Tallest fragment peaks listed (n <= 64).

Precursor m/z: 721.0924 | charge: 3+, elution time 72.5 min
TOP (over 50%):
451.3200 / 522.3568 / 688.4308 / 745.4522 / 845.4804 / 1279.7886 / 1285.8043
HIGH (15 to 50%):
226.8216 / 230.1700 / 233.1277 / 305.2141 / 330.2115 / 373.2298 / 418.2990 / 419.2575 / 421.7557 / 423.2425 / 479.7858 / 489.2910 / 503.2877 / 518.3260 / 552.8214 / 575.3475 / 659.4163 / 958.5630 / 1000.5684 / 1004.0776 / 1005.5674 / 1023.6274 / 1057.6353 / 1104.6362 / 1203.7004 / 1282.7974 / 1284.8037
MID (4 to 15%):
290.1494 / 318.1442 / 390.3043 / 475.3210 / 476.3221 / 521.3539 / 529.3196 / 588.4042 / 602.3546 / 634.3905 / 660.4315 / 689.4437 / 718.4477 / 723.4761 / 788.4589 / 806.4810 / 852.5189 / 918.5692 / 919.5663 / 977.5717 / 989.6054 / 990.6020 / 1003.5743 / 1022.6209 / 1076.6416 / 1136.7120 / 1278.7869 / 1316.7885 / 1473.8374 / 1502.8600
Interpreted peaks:
ion	m/z
y1	451.3200
y2	522.3568
y3	659.4163
y3++	330.2115
y4	788.4589
y5	845.4804
y5++	423.2425
y6	958.5630
y6++	479.7858
y7	1057.6353
y7++	529.3196
y11	1473.8374
b1	419.2575
b2	518.3260
b3	575.3475
b4	688.4308
b5	745.4522
b7	1005.5674
b8	1104.6362
b9	1203.7004
b10	1316.7885
b12	1502.8600
a4	660.4315
a7	977.5717
a8	1076.6416
GPY internal	318.1442
whole tag	305.2141
Proposed peptide: [TMTpro]-NVGLGPYVVIGEHAK[TMTpro]
Match probability: 99%
Modifications: a TMTpro tag on the N-terminus and a TMTpro tag on K15
Theoretical neutral mass: 2160.2552 Da
Intensity explained: 52%
Protein match: UDP-3-O-acylglucosamine N-acyltransferase (lpxD, Q6MPA8)
Position in protein: 128-142
Species: Bdellovibrio bacteriovorus

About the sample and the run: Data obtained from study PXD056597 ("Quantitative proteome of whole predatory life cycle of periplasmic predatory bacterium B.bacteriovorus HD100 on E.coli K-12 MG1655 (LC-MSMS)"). Biological source: Bdellovibrio bacteriovorus HD100. Sample conditions: strain: HD100 and K-12 MG1655; material: cell pellet; genotype: wild type; medium: Ca/HEPES buffer. Digested with trypsin. Which instrument? Orbitrap Fusion Lumos.